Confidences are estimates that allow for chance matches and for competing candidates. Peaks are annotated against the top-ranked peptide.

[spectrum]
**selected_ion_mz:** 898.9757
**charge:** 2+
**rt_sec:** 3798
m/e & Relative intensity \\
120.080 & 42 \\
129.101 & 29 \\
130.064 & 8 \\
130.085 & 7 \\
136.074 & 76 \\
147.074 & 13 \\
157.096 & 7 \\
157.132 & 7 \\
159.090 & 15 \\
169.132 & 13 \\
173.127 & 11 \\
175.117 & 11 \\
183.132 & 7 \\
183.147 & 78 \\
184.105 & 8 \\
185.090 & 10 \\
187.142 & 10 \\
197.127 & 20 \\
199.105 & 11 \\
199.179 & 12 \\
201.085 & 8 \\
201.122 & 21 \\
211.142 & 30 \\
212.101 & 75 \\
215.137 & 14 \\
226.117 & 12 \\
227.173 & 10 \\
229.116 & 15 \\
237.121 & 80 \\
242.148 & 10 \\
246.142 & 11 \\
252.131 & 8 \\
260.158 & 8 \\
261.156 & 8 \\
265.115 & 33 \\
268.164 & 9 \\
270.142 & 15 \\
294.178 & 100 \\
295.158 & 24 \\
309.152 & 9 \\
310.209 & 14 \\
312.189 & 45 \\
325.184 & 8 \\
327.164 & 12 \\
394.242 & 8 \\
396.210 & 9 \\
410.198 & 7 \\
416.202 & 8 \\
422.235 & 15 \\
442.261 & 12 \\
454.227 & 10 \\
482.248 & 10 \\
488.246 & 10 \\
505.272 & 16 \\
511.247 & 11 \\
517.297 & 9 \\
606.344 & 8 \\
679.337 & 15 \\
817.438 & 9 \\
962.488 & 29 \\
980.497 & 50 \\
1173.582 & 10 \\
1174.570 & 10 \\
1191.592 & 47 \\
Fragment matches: 396.210 y3 +TYL, 606.344 y5 +PI, 817.438 y7 +PN, 199.105 b2 +TP, 270.142 b3 +A, 454.227 b5 +PS, 679.337 b7 +PQ, 980.497 b10 +TSL, 1191.592 b12 +PN, 252.131 b3-H2O, 962.488 b10-H2O, 1173.582 b12-H2O, 1174.570 b12-NH3, 242.148 a3, 294.178 int PIT-H2O, 309.152 int PNP, 312.189 int PIT, 325.184 int LPN, 327.164 int PQT, 410.198 int PSPQ, 422.235 int LPNP, 511.247 int PSPQT, 136.074 imm Y
Call: TPAPSPQTSLPNPITYL (prob. 0.90)
Mods: none
Molecular formula: C82H129N19O26
Calculated mass: 1795.9356 Da
Mass error: +0.7 ppm
Explained intensity: 41%
Bonds covered: 7 of 16
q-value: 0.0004
Source protein: NADH dehydrogenase [ubiquinone] 1 beta subcomplex subunit 10 (Ndufb10, Q9DCS9)
Species: Mus musculus
Precursor neutral mass: 1795.937 Da
Peptide ends: one end was not made by the enzyme

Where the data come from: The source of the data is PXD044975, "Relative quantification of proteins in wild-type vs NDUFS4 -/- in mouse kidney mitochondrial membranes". The sample is from Mus musculus. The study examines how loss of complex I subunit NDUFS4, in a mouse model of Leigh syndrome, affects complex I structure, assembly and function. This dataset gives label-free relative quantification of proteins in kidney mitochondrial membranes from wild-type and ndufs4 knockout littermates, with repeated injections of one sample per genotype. Enzyme used for proteolysis: trypsin. Acquisition details: instrument Q Exactive HF, fragmentation HCD.